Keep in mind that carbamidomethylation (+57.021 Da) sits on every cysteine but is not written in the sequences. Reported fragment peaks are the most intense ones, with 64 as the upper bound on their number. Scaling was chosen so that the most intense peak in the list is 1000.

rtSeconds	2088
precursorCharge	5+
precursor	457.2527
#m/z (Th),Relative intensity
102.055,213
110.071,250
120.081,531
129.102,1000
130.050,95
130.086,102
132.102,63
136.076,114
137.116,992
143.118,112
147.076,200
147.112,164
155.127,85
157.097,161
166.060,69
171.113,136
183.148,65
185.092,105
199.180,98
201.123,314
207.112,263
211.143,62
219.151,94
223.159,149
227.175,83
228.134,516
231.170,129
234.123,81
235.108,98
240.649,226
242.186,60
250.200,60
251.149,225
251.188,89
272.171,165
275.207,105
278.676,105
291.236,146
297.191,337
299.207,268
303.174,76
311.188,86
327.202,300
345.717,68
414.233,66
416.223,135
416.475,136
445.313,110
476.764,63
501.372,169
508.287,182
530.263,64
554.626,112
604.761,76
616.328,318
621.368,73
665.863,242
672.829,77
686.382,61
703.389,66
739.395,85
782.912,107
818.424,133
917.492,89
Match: LHKELPSFVGEKVDEEGLKK (0.99)
Modified residues: none; Formula: C103H168N26O32; Calculated monoisotopic mass: 2281.2318 Da; Precursor mass error: -2.0 ppm; Protein match: Protein S100-A2 (S100A2, P29034); Position in protein: 39-58; Species: Homo sapiens; Precursor neutral mass: 2281.227 Da
Interpreted peaks: y1 = 147.112, y2 = 275.207, y4 = 445.313, y4++ = 223.159, y7 = 818.424, y8 = 917.492, y11++ = 616.328, y12++ = 665.863, y13++ = 739.395, y14++ = 782.912, y15+++ = 554.626, b2 = 251.149, b4 = 508.287, b5 = 621.368, b5++ = 311.188, b8++ = 476.764, y1-H2O = 129.102, y1-NH3 = 130.086, y5-H2O++ = 278.676, internal-GLK = 299.207, internal-VGEK = 414.233, imm(E) = 102.055, imm(H) = 110.071, imm(F) = 120.081

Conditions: The material is from Homo sapiens. Sample conditions: material: cell lysate; method: SILAC, Q Exactive; silac pair: MCF-10A vs MCF-7. The fragmentation method was HCD.